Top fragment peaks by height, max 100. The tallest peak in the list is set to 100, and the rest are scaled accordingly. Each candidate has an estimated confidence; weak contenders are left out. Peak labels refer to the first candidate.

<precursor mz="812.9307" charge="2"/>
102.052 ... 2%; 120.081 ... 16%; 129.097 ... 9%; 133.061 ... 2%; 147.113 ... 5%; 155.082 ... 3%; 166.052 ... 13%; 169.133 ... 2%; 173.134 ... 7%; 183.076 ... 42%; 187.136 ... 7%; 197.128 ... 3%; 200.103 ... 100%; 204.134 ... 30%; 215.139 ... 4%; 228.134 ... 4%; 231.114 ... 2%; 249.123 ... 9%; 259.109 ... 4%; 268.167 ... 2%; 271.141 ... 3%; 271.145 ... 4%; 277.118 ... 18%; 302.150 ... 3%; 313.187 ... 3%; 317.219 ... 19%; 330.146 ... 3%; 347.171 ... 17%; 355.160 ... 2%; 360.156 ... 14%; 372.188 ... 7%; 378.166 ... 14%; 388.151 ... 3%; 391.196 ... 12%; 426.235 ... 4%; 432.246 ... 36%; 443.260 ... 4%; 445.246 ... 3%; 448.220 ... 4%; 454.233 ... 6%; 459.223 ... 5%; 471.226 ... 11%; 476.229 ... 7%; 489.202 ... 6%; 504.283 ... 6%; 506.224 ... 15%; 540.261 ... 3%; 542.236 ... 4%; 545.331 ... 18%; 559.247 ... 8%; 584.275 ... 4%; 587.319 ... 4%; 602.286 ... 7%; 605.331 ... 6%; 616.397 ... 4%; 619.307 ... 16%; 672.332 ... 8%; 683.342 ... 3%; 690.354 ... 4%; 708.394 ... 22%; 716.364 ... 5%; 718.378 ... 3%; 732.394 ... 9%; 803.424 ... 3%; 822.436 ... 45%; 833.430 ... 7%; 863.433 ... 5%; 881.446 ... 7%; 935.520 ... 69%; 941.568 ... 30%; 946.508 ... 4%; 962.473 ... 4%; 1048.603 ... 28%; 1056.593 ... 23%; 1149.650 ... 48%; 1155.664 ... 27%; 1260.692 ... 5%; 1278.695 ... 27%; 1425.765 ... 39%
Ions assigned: 147.113 y1 | 204.134 y2 | 317.219 y3 | 432.246 y4 | 545.331 y5 | 708.394 y6 | 822.436 y7 | 935.520 y8 | 1048.603 y9 | 1149.650 y10 | 1278.695 y11 | 1425.765 y12 | 200.103 b2 | 347.171 b3 | 803.424 b7 | 1260.692 y11-H2O | 183.076 b2-NH3 | 330.146 b3-NH3 | 559.247 b5-H2O | 672.332 b6-H2O | 197.128 internal-TI-H2O | 215.139 internal-TI | 228.134 internal-LN | 249.123 internal-FE-CO | 259.109 internal-FE-H2O | 277.118 internal-FE | 360.156 internal-FET-H2O | 378.166 internal-FET | 391.196 internal-LNY | 504.283 internal-ILNY | 506.224 internal-QFET | 120.081 imm(F)
Possible sequences:
* AQFETILNYIDIGK	confident, 99%
Theoretical neutral mass: 1623.8508 Da | Precursor mass error: -2.4 ppm | Backbone bonds with an ion: 12 of 13 | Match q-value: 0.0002 | Neutral mass: 1623.847 Da
Looks chimeric with: SLGNVVDPLDVISGIK (2+, m/z 813.46): 372.188 b4 | 941.568 y9 | 1056.593 y10 | 1155.664 y11

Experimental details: Protease used: trypsin.